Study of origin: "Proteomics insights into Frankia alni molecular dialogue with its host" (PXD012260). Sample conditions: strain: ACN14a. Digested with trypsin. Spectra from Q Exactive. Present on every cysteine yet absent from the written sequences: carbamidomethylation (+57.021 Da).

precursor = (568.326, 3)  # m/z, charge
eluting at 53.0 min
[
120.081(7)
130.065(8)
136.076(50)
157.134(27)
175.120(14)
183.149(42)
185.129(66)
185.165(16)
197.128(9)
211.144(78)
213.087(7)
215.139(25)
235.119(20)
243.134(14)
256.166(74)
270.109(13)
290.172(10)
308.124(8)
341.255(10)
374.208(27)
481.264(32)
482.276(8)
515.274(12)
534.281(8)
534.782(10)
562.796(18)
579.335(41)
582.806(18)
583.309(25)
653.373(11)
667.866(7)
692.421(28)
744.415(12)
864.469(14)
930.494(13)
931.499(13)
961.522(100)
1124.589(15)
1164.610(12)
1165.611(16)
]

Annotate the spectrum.
175.120  y1 +R
579.335  y5
290.172  y5²⁺
692.421  y6 +L
864.469  y8 +GD
961.522  y9 +P
481.264  y9²⁺
1124.589  y10 +Y
562.796  y10²⁺
667.866  y12²⁺ +PL
185.129  b2 +IA
256.166  b3 +A
157.134  a2
183.149  internal LP-CO
211.144  internal LP
270.109  internal PGD
374.208  internal PLY
136.076  Imm-Y

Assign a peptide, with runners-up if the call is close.
  IAALPLYPGDLPGHLR	very high

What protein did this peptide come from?
Polysaccharide pyruvyl transferase domain-containing protein (FRAAL6115, Q0RCT5), residues 35 to 50.

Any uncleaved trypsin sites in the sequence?
Missed sites: 0.

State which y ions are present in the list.
y1, y5, y6, y8, y9, y10 and y12.

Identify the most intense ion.
The ion observed at m/z 961.522 is y9. It represents the last 9 residues (PGDLPGHLR), charge 1+.